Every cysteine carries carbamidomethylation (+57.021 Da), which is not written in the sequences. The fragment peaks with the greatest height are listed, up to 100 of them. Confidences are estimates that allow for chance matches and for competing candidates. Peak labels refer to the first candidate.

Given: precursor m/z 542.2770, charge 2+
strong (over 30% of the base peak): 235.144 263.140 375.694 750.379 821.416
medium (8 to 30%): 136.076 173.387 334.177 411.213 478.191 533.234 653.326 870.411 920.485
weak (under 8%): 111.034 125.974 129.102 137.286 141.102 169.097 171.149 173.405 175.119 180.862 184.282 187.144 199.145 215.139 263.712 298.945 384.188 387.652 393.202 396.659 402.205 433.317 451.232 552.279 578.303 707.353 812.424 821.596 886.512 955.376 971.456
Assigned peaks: Y immonium = 136.076, internal AP-28 = 141.102, internal AP = 169.097, y_1 = 175.119, a_2 = 235.144, b_2 = 263.140, b_3 = 334.177, y_6^2+ = 375.694, y_7-18^2+ = 402.205, y_7^2+ = 411.213, y_3 = 451.232, y_4 = 552.279, y_5 = 653.326, y_6 = 750.379, y_7 = 821.416, y_8 = 920.485
First choice: YVAPTTFER
Reliability: firm, 99%
PTMs: none
Monoisotopic mass: 1082.5397 Da
Matched intensity: 79%
Protein: 1-acyl-sn-glycerol-3-phosphate acyltransferase (plsC2, A0A0D8FSB2)
Location: 6-14
Measured neutral mass: 1082.539 Da

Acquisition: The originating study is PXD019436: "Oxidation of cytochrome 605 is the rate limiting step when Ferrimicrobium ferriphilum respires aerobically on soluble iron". Species of origin: Ferrimicrobium acidiphilum DSM 19497. Sample details: run type: fraction series; strain: DSM 19497; material: cells; fraction: basic reverse phase fraction 07. The peptides result from digestion with trypsin. The instrument was Orbitrap Fusion, and the fragmentation method was HCD.